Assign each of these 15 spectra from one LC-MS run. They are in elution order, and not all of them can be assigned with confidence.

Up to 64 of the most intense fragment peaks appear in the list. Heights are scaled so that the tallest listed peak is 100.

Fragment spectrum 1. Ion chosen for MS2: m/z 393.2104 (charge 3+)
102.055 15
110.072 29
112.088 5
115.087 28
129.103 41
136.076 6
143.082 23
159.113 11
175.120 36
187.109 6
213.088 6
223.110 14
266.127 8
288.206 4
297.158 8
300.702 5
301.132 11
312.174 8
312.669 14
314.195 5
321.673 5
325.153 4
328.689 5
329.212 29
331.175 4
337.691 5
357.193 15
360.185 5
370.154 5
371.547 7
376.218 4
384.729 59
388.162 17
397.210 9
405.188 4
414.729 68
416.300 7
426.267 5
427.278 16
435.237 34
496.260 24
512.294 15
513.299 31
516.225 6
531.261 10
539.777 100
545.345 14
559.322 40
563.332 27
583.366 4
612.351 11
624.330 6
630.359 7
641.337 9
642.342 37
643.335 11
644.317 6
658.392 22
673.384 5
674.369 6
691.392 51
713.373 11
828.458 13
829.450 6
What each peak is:
  539.777 y(8)^2+
  414.729 y(6)^2+
  691.392 y(5)
  175.120 y(1)
  435.237 y(3)
  110.072 imm. H
  563.332 y(4)
  496.260 y(7)^2+
  388.162 int. SYH
  828.458 y(6)
  301.132 int. YH
  159.113 a(2)
  531.261 y(8)-NH3^2+
  266.127 int. HQ
  136.076 imm. Y
  674.369 y(5)-NH3
  187.109 b(2)
  516.225 int. SYHQ
  112.088 imm. R-NH3
  360.185 y(8)^3+
  370.154 int. SYH-H2O
  331.175 y(7)^3+
First choice: VSYHQKPYR
P(correct): 99%
Matched intensity: 45%; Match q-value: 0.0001; Measured neutral mass: 1176.609 Da; Order not fixed by the main ion series: P7-Y8

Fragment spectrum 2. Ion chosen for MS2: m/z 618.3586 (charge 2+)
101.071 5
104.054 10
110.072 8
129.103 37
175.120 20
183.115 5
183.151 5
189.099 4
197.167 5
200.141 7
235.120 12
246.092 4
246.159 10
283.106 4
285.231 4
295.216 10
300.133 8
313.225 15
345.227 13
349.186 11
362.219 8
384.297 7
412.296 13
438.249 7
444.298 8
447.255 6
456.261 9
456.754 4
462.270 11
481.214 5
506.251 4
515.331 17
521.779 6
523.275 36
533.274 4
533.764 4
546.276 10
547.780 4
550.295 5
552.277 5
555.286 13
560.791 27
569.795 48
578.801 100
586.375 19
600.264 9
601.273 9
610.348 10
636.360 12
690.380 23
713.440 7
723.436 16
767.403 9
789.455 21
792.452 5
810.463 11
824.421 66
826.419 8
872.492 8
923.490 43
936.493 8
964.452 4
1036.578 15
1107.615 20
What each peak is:
  824.421 y(7)
  923.490 y(8)
  523.275 y(4)
  175.120 y(1)
  1107.615 y(10)
  313.225 b(3)
  1036.578 y(9)
  412.296 b(4)
  636.360 y(5)
  104.054 imm. M
  295.216 b(3)-H2O
  767.403 y(6)
  110.072 imm. H
  713.440 b(7)
  200.141 b(2)
  384.297 a(4)
  183.115 b(2)-NH3
  285.231 a(3)
  506.251 y(4)-NH3
First choice: KAIVGMLPHNR
P(correct): 99%
Matched intensity: 35%; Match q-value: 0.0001; Measured neutral mass: 1234.703 Da; Order not fixed by the main ion series: P8-N10
Looks chimeric with: NGQM[Oxidation]VEVISSR (2+), giving b(3) 300.133, y(3) 349.186, y(4) 462.270, y(6) 690.380, y(7) 789.455, y(8) 936.493

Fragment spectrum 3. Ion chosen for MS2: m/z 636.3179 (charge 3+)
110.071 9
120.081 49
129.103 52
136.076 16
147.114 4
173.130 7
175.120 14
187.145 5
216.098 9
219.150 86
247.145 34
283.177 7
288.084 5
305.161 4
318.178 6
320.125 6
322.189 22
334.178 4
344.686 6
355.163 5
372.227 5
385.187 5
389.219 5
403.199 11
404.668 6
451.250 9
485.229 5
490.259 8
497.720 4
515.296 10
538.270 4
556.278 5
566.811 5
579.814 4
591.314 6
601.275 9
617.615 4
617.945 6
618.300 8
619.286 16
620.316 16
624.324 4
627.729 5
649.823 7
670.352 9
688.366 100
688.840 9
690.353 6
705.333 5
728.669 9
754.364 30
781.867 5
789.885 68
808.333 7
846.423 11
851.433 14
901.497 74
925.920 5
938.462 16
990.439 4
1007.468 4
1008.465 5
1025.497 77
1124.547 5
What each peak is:
  789.885 y(13)^2+
  754.364 y(12)^2+
  175.120 y(1)
  846.423 y(14)^2+
  688.840 y(11)^2+
  216.098 b(3)
  566.811 y(9)^2+
  624.324 y(10)^2+
First choice: GGTIAMEDEKLSQESRR
P(correct): 90%
Matched intensity: 15%; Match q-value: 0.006; Measured neutral mass: 1905.932 Da; Order not fixed by the main ion series: G1-T3, E9-R16

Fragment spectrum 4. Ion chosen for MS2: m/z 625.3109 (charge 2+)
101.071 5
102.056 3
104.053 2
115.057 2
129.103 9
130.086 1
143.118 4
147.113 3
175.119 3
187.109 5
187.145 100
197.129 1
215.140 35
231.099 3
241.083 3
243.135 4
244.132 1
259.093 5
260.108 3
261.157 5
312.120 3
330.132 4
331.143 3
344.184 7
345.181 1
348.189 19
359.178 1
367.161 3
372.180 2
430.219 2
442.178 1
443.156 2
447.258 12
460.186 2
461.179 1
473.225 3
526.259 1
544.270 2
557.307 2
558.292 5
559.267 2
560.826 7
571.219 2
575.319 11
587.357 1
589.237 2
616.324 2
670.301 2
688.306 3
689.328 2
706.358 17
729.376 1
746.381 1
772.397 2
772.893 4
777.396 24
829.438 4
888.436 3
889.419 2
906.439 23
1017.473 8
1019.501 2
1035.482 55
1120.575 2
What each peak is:
  187.145 a(2)
  1035.482 y(9)
  215.140 b(2)
  777.396 y(7)
  906.439 y(8)
  348.189 y(3)
  706.358 y(6)
  447.258 y(4)
  575.319 y(5)
  129.103 y(1)-H2O
  1017.473 y(9)-H2O
  344.184 b(3)
  101.071 imm. Q
  261.157 y(2)
  259.093 int. EE
  558.292 y(5)-NH3
  187.109 int. VS
  243.135 int. LE
  330.132 int. EEA
  312.120 int. EEA-H2O
  147.113 y(1)
  888.436 y(8)-H2O
  331.143 int. AMQ
  260.108 int. MQ
  102.056 imm. E
  473.225 b(4)
  241.083 int. EE-H2O
  231.099 int. EE-CO
  460.186 int. EAMQ
  889.419 y(8)-NH3
  689.328 y(6)-NH3
  372.180 int. LEE
  557.307 y(5)-H2O
  104.053 imm. M
  526.259 b(5)-H2O
  130.086 y(1)-NH3
  244.132 y(2)-NH3
  197.129 b(2)-H2O
  359.178 int. MQV
First choice: TLEEAMQVSNK
P(correct): 99%
Matched intensity: 87%; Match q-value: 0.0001; Measured neutral mass: 1248.607 Da; Order not fixed by the main ion series: T1-L2

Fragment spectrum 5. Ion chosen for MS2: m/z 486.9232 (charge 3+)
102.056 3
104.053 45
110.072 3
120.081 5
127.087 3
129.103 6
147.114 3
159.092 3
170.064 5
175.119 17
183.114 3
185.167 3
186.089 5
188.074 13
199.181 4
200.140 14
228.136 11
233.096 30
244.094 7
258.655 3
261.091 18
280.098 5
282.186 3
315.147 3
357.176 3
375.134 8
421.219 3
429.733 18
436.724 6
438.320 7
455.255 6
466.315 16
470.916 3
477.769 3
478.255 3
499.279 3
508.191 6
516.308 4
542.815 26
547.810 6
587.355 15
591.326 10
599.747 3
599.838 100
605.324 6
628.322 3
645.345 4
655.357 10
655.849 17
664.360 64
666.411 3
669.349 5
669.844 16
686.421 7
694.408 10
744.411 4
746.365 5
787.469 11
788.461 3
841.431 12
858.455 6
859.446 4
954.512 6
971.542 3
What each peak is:
  599.838 y(10)^2+
  664.360 y(11)^2+
  104.053 imm. M
  233.096 a(2)
  542.815 y(9)^2+
  261.091 b(2)
  429.733 y(7)^2+
  655.849 y(11)-NH3^2+
  175.119 y(1)
  200.140 int. NI-CO
  841.431 y(7)-NH3
  228.136 int. NI
  591.326 y(10)-NH3^2+
  655.357 y(11)-H2O^2+
  375.134 b(3)
  244.094 int. EN
  954.512 y(8)-NH3
  858.455 y(7)
  186.089 int. NA
  744.411 y(6)
  645.345 y(5)
  628.322 y(5)-NH3
  499.279 y(4)-NH3
  102.056 imm. E
  258.655 y(4)^2+
  971.542 y(8)
  357.176 int. ENI
  421.219 y(7)-NH3^2+
First choice: MENIINVENARR
P(correct): 99%
Matched intensity: 68%; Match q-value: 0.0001; Measured neutral mass: 1457.748 Da; Order not fixed by the main ion series: N9-R11

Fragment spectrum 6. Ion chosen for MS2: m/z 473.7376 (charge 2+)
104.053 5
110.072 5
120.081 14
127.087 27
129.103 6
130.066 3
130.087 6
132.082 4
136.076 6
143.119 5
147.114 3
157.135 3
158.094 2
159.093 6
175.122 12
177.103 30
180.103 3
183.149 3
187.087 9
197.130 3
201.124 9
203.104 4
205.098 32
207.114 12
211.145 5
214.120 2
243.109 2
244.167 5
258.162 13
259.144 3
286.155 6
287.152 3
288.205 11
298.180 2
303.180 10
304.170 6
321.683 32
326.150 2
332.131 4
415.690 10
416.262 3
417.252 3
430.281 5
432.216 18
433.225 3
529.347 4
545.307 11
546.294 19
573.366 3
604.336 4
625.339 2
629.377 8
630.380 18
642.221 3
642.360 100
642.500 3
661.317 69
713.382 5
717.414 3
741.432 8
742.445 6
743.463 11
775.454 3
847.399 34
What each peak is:
  661.317 y(5)
  847.399 y(6)
  546.294 y(4)
  258.162 a(2)
  175.122 y(1)
  288.205 y(2)
  415.690 y(6)-NH3^2+
  286.155 b(2)
  159.093 imm. W
  417.252 y(3)
  158.094 y(1)-NH3
First choice: VWDEELR
P(correct): 99%
Matched intensity: 28%; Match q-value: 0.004; Measured neutral mass: 945.461 Da; Order not fixed by the main ion series: none

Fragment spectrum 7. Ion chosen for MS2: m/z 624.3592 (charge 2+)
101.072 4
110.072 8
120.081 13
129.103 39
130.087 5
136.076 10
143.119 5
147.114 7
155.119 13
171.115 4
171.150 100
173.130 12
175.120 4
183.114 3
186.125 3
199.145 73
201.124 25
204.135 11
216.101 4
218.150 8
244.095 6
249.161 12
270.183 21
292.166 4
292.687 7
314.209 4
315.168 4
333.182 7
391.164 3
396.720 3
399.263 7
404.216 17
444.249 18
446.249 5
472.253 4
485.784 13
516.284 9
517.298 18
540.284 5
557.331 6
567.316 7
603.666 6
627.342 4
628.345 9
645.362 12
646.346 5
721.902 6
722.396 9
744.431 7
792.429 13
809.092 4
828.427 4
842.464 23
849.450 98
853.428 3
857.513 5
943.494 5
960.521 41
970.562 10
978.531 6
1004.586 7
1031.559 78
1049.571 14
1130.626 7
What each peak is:
  171.150 a(2)
  1031.559 y(10)-H2O
  199.145 b(2)
  960.521 y(9)-H2O
  129.103 y(1)-H2O
  201.124 int. LS
  270.183 b(3)
  1049.571 y(10)
  120.081 imm. F
  173.130 int. LS-CO
  204.135 y(2)
  516.284 y(10)-H2O^2+
  333.182 y(3)
  147.114 y(1)
  1130.626 y(11)-H2O
  978.531 y(9)
  143.119 int. VA-CO
  130.087 y(1)-NH3
  171.115 int. VA
  315.168 y(3)-H2O
  101.072 imm. Q
  183.114 int. LS-H2O
  186.125 y(2)-H2O
First choice: VVALGFQLSEGK
P(correct): 50%
Measured neutral mass: 1246.704 Da

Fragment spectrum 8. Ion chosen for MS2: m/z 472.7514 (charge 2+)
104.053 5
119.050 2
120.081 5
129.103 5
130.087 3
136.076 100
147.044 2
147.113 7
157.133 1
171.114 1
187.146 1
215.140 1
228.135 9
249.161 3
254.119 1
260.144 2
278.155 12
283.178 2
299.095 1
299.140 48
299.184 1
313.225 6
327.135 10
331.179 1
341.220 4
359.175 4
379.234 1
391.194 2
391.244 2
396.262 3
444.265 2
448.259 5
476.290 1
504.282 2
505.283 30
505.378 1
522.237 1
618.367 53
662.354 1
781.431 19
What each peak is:
  136.076 imm. Y
  618.367 y(6)
  299.140 a(2)
  505.283 y(5)
  781.431 y(7)
  278.155 y(2)
  327.135 b(2)
  228.135 int. IGG
  147.113 y(1)
  129.103 y(1)-H2O
  104.053 imm. M
  448.259 y(4)
  359.175 int. GGLM
  341.220 int. IGGL
  130.087 y(1)-NH3
  260.144 y(2)-H2O
  171.114 int. IG
First choice: YYIGGLMK
P(correct): 99%
Matched intensity: 88%; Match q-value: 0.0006; Measured neutral mass: 943.488 Da; Order not fixed by the main ion series: G5-L6

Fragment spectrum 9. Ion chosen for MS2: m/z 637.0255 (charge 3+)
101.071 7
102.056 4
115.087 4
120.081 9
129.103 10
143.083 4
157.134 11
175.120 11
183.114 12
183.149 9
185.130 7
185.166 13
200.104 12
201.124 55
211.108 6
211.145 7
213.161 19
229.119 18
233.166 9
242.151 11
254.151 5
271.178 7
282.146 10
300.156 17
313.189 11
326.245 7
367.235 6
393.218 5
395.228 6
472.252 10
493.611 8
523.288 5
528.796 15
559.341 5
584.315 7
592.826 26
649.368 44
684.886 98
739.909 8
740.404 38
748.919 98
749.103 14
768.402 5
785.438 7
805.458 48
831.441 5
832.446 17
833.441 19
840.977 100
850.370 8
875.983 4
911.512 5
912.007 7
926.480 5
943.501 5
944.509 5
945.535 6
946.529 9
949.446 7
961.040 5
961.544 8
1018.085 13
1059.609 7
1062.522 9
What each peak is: no assignments
First choice: no peptide assigned
Measured neutral mass: 1908.055 Da

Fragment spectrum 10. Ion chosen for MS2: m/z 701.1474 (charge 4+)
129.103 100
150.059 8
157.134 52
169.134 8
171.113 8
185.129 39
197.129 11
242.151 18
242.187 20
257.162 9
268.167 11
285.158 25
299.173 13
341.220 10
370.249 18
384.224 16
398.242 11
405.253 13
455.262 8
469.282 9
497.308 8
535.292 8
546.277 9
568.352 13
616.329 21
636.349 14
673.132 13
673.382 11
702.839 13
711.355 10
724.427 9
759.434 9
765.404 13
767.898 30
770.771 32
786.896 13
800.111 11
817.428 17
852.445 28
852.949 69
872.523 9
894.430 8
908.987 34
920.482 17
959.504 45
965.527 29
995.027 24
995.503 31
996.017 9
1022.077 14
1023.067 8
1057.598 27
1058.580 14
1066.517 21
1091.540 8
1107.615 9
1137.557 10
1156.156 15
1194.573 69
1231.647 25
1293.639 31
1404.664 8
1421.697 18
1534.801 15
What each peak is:
  908.987 y(16)^2+
  770.771 y(21)^3+
  965.527 y(17)^2+
  852.445 y(15)^2+
  1057.598 y(19)^2+
  1231.647 y(11)
  616.329 y(11)^2+
  242.187 b(2)
  636.349 y(5)
  1022.077 y(18)^2+
  405.253 b(3)
  268.167 int. PVA
  872.523 b(8)
  759.434 b(7)
First choice: LKYSPVAILLTNEKPEGALQFKEGR
P(correct): 90%
Matched intensity: 23%; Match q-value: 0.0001; Measured neutral mass: 2800.560 Da; Order not fixed by the main ion series: L1-K2, P5-V6, T11-K14, P15-Q20, F21-R25
Looks chimeric with: LAGGVAVIQVGAATETEMKEK (3+), giving b(2) 185.129, b(3) 242.151, b(4) 299.173, b(5) 398.242, b(6) 469.282, y(4) 535.292, b(7) 568.352, y(7) 894.430, y(9) 1066.517, y(10) 1137.557, y(11) 1194.573, y(12) 1293.639, y(13) 1421.697

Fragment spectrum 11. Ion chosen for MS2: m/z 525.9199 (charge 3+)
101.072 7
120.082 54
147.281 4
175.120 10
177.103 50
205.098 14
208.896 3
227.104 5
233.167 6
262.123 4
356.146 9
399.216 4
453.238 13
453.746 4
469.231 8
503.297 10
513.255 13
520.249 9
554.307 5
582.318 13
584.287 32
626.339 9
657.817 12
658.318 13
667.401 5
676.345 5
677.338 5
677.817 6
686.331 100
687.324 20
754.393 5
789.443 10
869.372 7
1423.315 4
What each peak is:
  686.331 y(11)^2+
  120.082 imm. F
  177.103 a(2)
  584.287 y(9)^2+
  205.098 b(2)
  658.318 y(10)^2+ isotope
  453.238 y(7)^2+
  657.817 y(10)^2+
  175.120 y(1)
  503.297 y(4)
  520.249 p-NH3^3+
  101.072 imm. Q
  677.817 y(11)-NH3^2+
  262.123 b(3)
First choice: GFGFFDRMDQSLR
P(correct): 99%
Matched intensity: 70%; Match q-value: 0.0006; Measured neutral mass: 1574.738 Da; Order not fixed by the main ion series: G1-F2, F5-D6, R7-D9, Q10-L12

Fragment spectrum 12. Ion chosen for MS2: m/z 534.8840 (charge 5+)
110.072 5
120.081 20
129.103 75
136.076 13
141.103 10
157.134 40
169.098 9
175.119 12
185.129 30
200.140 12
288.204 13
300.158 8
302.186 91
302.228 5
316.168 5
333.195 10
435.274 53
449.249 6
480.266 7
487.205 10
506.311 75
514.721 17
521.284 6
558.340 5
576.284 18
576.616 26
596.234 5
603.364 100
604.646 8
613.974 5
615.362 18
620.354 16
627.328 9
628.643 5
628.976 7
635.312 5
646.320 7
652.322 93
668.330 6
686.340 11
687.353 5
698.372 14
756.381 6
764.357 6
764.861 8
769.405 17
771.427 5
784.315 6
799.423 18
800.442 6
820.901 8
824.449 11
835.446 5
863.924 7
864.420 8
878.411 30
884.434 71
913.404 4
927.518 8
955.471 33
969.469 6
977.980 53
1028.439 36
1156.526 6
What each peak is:
  603.364 y(5)
  652.322 b(17)^3+
  302.186 y(5)^2+
  506.311 y(4)
  435.274 y(3)
  977.980 b(17)^2+
  576.616 b(15)^3+ isotope
  120.081 imm. F
  576.284 b(15)^3+
  799.423 b(7)
  288.204 y(2)
  175.119 y(1)
  200.140 b(2)
  686.340 b(6)
  141.103 int. PA-CO
  487.205 int. DELE
  169.098 int. PA
  864.420 b(15)^2+ isotope
  927.518 b(8)
  863.924 b(15)^2+
  668.330 b(6)-H2O
  969.469 b(17)-NH3^2+
  110.072 imm. H
  613.974 b(16)^3+
  771.427 a(7)
  316.168 int. PAF
First choice: AKDELEIKPFTSHDDLDIPAFLR
P(correct): 99%
Matched intensity: 54%; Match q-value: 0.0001; Measured neutral mass: 2669.384 Da; Order not fixed by the main ion series: A1-K2, D3-E6, P9-D15
Looks chimeric with: HGGIVGVFGYGGGVIGR (3+), giving b(6) 521.284, y(6) 558.340, y(7) 615.362, b(7) 620.354, b(9) 824.449, y(9) 835.446

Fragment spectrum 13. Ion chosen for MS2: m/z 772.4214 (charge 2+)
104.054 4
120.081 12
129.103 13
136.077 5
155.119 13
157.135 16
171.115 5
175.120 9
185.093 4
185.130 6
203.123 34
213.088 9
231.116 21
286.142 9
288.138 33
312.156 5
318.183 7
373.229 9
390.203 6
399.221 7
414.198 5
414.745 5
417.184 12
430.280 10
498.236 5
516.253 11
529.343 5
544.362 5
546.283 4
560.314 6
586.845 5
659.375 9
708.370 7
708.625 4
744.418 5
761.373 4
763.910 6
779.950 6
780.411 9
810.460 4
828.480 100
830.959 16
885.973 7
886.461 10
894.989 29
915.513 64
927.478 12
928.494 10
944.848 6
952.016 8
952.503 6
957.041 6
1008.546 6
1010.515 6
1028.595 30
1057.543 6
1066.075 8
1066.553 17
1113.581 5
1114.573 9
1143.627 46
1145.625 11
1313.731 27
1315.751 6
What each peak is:
  828.480 y(8)
  915.513 y(9)
  1143.627 y(11)
  203.123 a(2)
  288.138 b(3)
  1028.595 y(10)
  1313.731 y(13)
  231.116 b(2)
  157.135 int. AI-CO
  417.184 int. MGLD
  516.253 b(5)
  430.280 y(4)
  286.142 int. GLD
  175.120 y(1)
  1114.573 b(11)
  763.910 p-NH3^2+
  185.130 int. AI
  171.115 int. GL
  529.343 y(5)
  498.236 b(5)-H2O
  414.745 y(8)^2+
  185.093 int. SP
  104.054 imm. M
First choice: VMGLDLSPAMVAIAR
P(correct): 99%
Matched intensity: 59%; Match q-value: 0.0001; Measured neutral mass: 1542.828 Da; Order not fixed by the main ion series: V1-M2, P8-M10, A12-A14

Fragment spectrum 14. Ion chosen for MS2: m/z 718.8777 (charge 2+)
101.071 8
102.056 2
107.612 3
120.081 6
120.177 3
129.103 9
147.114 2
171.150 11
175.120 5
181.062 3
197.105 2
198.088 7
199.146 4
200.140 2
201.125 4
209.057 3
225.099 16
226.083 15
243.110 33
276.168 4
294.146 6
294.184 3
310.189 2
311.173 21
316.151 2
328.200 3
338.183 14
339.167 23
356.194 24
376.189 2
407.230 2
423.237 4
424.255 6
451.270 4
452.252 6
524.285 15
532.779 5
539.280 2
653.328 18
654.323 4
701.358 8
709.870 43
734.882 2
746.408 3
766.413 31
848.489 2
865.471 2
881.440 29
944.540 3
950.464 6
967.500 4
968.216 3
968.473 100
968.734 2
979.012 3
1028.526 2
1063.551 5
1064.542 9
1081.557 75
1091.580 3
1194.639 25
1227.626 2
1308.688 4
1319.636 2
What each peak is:
  968.473 y(8)
  1081.557 y(9)
  709.870 p-H2O^2+
  243.110 b(2)
  766.413 y(6)
  881.440 y(7)
  1194.639 y(10)
  356.194 b(3)
  339.167 b(3)-NH3
  653.328 y(5)
  225.099 b(2)-H2O
  226.083 b(2)-NH3
  524.285 y(4)
  338.183 b(3)-H2O
  101.071 a(1)
  452.252 b(4)-NH3
  950.464 y(8)-H2O
  120.081 imm. F
  175.120 y(1)
  1063.551 y(9)-H2O
  423.237 y(3)
  1308.688 y(11)
  276.168 y(2)
  201.125 int. LS
  451.270 b(4)-H2O
  328.200 a(3)
  539.280 b(5)-NH3
  102.056 imm. E
  316.151 int. LSD
First choice: QNILSDLETFTR
P(correct): 99%
Matched intensity: 78%; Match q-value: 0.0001; Measured neutral mass: 1435.741 Da; Order not fixed by the main ion series: none

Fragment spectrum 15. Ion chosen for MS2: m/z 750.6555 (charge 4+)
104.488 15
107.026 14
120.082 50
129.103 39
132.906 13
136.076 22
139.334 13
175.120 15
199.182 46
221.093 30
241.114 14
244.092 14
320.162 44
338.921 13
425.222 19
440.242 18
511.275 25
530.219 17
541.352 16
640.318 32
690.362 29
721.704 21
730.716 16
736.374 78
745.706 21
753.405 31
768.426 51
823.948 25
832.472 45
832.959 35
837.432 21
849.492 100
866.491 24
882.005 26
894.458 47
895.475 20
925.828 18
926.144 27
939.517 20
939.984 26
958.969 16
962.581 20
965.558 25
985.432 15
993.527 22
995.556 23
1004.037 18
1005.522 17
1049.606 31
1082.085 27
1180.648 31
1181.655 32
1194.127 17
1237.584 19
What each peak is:
  736.374 y(7)-NH3
  768.426 y(14)^2+
  120.082 imm. F
  894.458 b(8)
  832.472 y(15)^2+
  640.318 y(6)
  1180.648 b(21)^2+
  753.405 y(7)
  690.362 b(6)
  1082.085 y(20)^2+
  882.005 y(16)^2+
  965.558 y(9)
  823.948 y(15)-NH3^2+
  511.275 y(5)
  866.491 y(8)
  136.076 imm. Y
  993.527 b(9)
  837.432 b(7)
  939.517 y(17)^2+
  1237.584 b(11)
  1004.037 y(18)^2+
  440.242 y(4)
  175.120 y(1)
First choice: KYNGQVFGVEDVQDVVEKVLIEAGHAR
P(correct): 90%
Matched intensity: 48%; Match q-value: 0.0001; Measured neutral mass: 2998.593 Da; Order not fixed by the main ion series: K1-V6, D14-K18, G24-A26
Looks chimeric with: YGVMSIPTLIMFK (2+), giving b(2) 221.093, b(3) 320.162, y(3) 425.222, y(7) 849.492, y(8) 962.581

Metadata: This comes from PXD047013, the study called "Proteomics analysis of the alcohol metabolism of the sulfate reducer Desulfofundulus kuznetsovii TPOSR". The origin of the sample is Desulfofundulus sp. TPOSR. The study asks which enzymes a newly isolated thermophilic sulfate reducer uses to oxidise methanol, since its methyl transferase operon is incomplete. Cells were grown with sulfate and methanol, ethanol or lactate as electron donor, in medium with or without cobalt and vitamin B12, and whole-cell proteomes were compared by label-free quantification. Sample details: strain: TPOSR (DSM 110707); genome: GCF_011393055.1; material: cells; treatment: lactate (20 mM) as electron donor; time: mid-exponential phase. Digestion protease: trypsin. Instrument used: Orbitrap Exploris 480. Fragmentation used: HCD.